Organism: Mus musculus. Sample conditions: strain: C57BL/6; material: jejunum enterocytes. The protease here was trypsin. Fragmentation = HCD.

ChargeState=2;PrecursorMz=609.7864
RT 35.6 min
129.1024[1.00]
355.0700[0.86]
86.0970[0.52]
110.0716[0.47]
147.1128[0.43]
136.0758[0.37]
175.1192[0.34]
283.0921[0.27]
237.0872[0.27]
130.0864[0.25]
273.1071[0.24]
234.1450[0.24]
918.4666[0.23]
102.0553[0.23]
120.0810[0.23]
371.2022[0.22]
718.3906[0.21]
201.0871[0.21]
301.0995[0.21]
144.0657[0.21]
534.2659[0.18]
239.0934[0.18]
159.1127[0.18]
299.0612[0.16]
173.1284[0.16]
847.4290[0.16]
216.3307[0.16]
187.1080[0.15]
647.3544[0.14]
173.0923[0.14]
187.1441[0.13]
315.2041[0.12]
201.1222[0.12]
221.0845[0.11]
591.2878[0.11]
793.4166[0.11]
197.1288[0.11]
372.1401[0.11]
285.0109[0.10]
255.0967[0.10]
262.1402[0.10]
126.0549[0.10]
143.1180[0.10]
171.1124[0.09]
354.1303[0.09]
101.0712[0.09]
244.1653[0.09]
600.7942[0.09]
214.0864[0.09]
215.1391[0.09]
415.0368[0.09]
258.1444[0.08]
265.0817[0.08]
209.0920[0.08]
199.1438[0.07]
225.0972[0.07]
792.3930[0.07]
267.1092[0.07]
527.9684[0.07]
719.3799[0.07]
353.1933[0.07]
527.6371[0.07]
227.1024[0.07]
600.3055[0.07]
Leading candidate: [+42.0106]-EEAEALYHSK 80%
Assignments:
| m/z | ion |
|---|---|
| 86.0970 | immonium L/I |
| 102.0553 | immonium E |
| 110.0716 | immonium H |
| 129.1024 | y1-H2O |
| 130.0864 | y1-NH3 |
| 136.0758 | immonium Y |
| 144.0657 | a1 |
| 147.1128 | y1 |
| 234.1450 | y2 |
| 273.1071 | a2 |
| 283.0921 | b2-H2O |
| 301.0995 | b2 |
| 353.1933 | y3-H2O |
| 354.1303 | b3-H2O |
| 371.2022 | y3 |
| 372.1401 | b3 |
| 534.2659 | y4 |
| 647.3544 | y5 |
| 718.3906 | y6 |
| 847.4290 | y7 |
| 918.4666 | y8 |